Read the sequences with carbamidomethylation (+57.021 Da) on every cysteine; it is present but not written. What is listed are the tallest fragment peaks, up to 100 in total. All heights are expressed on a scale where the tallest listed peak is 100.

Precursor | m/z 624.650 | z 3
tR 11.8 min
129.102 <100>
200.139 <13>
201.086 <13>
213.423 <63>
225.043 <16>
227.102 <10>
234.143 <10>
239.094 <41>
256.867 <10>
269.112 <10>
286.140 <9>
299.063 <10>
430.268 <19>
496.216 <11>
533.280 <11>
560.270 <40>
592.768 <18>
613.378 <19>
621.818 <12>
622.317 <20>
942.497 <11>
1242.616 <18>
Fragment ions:
mz,ion
129.102,y1-H2O
430.268,y4
1242.616,y11
200.139,b2
621.818,y11(2+)
234.143,y2
Proposed peptides:
* AKETAEPENQTDKPVSK [0.90]
Intensity explained: 36%; Cleavages seen: 4 of 16; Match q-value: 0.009; Precursor neutral mass: 1870.928 Da; Order not fixed by the main ion series: A1-K2, E3-E6, P7-K13, P14-V15, S16-K17

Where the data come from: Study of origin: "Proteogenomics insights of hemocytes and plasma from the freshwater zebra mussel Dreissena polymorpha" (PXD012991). The sample analysed here came from Dreissena polymorpha. Digested with trypsin. MS/MS acquired on Q Exactive.